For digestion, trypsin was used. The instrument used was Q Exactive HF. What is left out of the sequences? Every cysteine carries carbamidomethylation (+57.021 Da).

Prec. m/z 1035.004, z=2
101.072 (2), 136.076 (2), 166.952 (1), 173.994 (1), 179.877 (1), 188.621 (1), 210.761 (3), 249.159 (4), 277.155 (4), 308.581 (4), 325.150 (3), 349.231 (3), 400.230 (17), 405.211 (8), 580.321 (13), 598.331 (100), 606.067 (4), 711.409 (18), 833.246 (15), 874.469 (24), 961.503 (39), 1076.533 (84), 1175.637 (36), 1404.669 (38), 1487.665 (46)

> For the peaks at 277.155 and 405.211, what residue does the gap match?
It works out to 128.056, which fits glutamine (Q) (residue mass 128.059).

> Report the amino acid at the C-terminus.
Arginine, symbol R.

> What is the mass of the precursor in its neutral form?
Multiplying (m/z − 1.00728) by 2 gives a neutral mass of 2067.993 Da.

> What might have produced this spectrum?
IYQLM[+15.9949]DNVDSYIPTPQR
Chance of being right: 99%

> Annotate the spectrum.
Imm-Q 101.072; Imm-Y 136.076; a2 249.159; b2 277.155; y3 400.230; b3 405.211; y5-H2O 580.321; y5 598.331; y6 711.409; y7 874.469; y8 961.503; y9 1076.533; y12 1404.669

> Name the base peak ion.
For m/z 598.331, the assignment is y5: the last 5 residues (PTPQR), charge 1+.

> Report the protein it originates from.
Elongation factor Tu, chloroplastic (tufA, P17746), residues 199 to 215.

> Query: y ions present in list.
y3, y5, y6, y7, y8, y9 and y12.

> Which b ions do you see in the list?
b2 and b3.